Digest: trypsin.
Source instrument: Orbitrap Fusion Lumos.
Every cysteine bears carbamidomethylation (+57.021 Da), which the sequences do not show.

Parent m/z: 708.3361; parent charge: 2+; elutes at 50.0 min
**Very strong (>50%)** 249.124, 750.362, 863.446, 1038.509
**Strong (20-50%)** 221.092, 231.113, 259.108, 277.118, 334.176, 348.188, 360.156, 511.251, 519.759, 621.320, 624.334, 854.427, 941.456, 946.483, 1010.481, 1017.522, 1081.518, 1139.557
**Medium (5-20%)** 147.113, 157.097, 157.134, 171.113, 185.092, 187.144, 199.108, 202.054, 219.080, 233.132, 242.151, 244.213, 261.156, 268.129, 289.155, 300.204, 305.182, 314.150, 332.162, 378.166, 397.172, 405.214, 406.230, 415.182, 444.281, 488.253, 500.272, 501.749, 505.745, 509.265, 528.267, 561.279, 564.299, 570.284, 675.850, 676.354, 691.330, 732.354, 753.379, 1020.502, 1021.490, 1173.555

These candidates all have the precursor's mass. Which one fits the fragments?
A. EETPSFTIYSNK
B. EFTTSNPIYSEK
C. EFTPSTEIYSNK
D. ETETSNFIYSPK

C, sequence EFTPSTEIYSNK.

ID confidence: 0.99
Annotated peaks: y1 at 147.113; internal PS-CO at 157.097; internal TP-CO at 171.113; internal PS at 185.092; internal TP at 199.108; a2 at 249.124; b2-H2O at 259.108; y2 at 261.156; b2 at 277.118; y3 at 348.188; b3-H2O at 360.156; b3 at 378.166; internal PSTE at 415.182; y4 at 511.251; y9²⁺ at 519.759; internal PSTEI at 528.267; y10-H2O²⁺ at 561.279; y10²⁺ at 570.284; y5 at 624.334; internal PSTEIY at 691.330; y6 at 753.379; y7 at 854.427; y8 at 941.456; y9-H2O at 1020.502; y9-NH3 at 1021.490; y9 at 1038.509; y10 at 1139.557
Probably co-isolated: YGLAM[+15.9949]IEGGTTGTK (2+), giving b2 at 221.092; y3 at 305.182; b3 at 334.176; b4 at 405.214; y4 at 406.230; y6 at 564.299; y7 at 621.320; y8 at 750.362; y9 at 863.446; y10 at 1010.481; y11 at 1081.518